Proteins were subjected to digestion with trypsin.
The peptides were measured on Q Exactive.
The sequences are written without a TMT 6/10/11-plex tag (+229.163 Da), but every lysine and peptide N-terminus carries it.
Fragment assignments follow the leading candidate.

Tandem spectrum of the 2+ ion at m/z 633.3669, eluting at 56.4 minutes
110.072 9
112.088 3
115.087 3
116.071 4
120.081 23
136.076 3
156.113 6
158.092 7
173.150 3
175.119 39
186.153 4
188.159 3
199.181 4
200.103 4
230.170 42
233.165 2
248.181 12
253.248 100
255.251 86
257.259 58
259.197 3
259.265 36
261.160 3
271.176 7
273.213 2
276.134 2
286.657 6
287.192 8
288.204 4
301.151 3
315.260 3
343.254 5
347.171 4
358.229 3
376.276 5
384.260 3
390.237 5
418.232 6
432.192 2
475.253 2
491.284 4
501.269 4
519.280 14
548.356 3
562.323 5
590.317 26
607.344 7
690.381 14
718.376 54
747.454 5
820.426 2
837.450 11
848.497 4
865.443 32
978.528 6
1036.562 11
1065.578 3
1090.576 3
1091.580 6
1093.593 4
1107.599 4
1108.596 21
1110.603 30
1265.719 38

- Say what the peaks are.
  175.119 -> y1 +R | 288.204 -> y2 +L | 548.356 -> y4 +FL | 747.454 -> y6 +AQ | 848.497 -> y7 +T | 287.192 -> b1 +G | 418.232 -> b2 +M | 519.280 -> b3 +T | 590.317 -> b4 +A | 718.376 -> b5 +Q | 865.443 -> b6 +F | 978.528 -> b7 +L | 158.092 -> y1-NH3 | 271.176 -> y2-NH3 | 384.260 -> y3-NH3 | 501.269 -> b3-H2O | 259.197 -> a1 | 390.237 -> a2 | 491.284 -> a3 | 562.323 -> a4 | 690.381 -> a5 | 837.450 -> a6 | 1265.719 -> precursor | 301.151 -> int(TAQ) | 347.171 -> int(AQF) | 432.192 -> int(MTAQ) | 112.088 -> imm R-NH3 | 120.081 -> imm F | 230.170 -> tag ion

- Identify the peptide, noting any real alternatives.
  1. GMTAQFLLR (prob. 0.99)

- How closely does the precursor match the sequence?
  The m/z calculates to 633.3655, so the error is +2.2 ppm.

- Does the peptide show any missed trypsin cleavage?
  None were missed.